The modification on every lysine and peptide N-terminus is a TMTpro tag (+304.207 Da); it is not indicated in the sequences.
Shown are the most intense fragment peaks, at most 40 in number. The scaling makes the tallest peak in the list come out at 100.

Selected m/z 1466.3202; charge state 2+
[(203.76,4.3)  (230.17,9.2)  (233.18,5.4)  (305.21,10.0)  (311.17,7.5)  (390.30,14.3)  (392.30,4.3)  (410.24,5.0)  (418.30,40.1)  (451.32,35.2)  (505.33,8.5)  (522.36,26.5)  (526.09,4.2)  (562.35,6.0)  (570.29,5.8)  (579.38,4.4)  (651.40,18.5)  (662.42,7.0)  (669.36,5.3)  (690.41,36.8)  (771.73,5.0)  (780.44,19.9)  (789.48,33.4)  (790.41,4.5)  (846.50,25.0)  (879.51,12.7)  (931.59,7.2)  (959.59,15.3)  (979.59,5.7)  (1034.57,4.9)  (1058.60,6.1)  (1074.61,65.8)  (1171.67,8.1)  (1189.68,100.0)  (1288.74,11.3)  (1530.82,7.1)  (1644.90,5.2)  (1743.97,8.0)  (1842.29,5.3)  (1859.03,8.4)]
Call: ISGQVGLDPSSGQLVPGGVVEEAK - almost certain
Modified residues: only the fixed ones; Molecular formula: C116[13C]14H217N29[15N]4O42; Calculated mass: 2930.6210 Da; Precursor error: +1.7 ppm; Matched intensity: 85%; Bonds covered: 16 of 23; Protein: 2-iminobutanoate/2-iminopropanoate deaminase (Rida, P52760); Measured neutral mass: 2930.626 Da; Termini: one end was not made by the enzyme; Stretches of unproven order: S10-L14, P16-V19
Assignments: 305.21 -> cleaved tag; 311.17 -> int(VPGG); 390.30 -> a1; 410.24 -> int(PGGVV); 418.30 -> b1; 451.32 -> y1; 505.33 -> b2; 522.36 -> y2; 562.35 -> b3; 570.29 -> int(PSSGQL); 651.40 -> y3; 662.42 -> a4; 690.41 -> b4; 780.44 -> y4; 789.48 -> b5; 846.50 -> b6; 879.51 -> y5; 931.59 -> a7; 959.59 -> b7; 1034.57 -> y18-H2O^2; 1074.61 -> b8; 1171.67 -> b9; 1189.68 -> y9; 1288.74 -> y10

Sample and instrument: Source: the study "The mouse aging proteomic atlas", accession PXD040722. The sample originates from Mus musculus. The protease used was trypsin. Note that the instrument was Orbitrap Fusion Lumos.